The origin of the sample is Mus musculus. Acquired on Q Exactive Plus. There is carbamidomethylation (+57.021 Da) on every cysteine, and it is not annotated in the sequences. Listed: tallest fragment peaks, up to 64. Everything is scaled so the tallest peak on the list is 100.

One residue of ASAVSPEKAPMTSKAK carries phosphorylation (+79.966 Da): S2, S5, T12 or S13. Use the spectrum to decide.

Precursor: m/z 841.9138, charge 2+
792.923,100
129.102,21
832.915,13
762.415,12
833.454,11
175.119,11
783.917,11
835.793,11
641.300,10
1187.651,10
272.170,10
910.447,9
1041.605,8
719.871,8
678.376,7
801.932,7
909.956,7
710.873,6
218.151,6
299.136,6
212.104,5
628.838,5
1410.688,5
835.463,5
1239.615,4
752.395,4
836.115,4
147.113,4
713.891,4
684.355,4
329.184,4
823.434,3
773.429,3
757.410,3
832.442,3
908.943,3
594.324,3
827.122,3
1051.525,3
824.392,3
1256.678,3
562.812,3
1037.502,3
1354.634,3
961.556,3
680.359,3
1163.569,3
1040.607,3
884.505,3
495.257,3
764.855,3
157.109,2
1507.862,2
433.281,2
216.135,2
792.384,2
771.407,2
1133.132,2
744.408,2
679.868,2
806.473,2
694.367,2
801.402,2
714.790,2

The observation of b4 at 329.184 and y12 at 1354.634 is consistent with S5 and inconsistent with S2. ion(s): y7 at 762.415, y8 at 833.454 and y11 at 1187.651 | fits: S5 | does not fit: T12. Agreement with y7 at 762.415, y8 at 833.454 and y11 at 1187.651 is found for S5 but not for S13. The residue carrying it is S5: ASAVS[Phospho]PEKAPMTSKAK.

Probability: 99%
Marked peaks:
mz,ion
147.113,y1
218.151,y2
433.281,y4
762.415,y7
833.454,y8
961.556,y9
1187.651,y11
594.324,y11^2+
1354.634,y12
329.184,b4
129.102,y1-H2O
744.408,y7-H2O
1256.678,y12-H3PO4
628.838,y12-H3PO4^2+
678.376,y13-H3PO4^2+
713.891,y14-H3PO4^2+
757.410,y15-H3PO4^2+
212.104,b3-H2O
495.257,b6-H3PO4
752.395,b8-H3PO4
823.434,b9-H3PO4
1051.525,b11-H3PO4
1239.615,b13-H3PO4
684.355,b14-H3PO4^2+
719.871,b15-H3PO4^2+
792.923,prec-H3PO4^2+
832.915,prec-H2O^2+
216.135,int. SK